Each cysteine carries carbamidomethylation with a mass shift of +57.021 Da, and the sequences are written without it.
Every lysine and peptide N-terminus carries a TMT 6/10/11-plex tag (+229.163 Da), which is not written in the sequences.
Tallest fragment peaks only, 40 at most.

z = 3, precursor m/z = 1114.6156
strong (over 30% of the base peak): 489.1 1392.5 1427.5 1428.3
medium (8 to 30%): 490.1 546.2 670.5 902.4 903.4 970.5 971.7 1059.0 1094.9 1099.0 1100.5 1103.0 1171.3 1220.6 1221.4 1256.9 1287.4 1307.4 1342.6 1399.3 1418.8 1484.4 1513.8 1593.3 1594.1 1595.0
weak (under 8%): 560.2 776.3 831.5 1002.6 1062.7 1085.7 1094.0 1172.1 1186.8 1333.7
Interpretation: unassigned

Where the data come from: The sample was prepared from Mus musculus. Cleavage enzyme: trypsin. Acquired with CID fragmentation. Fragment tolerance: 0.5 m/z.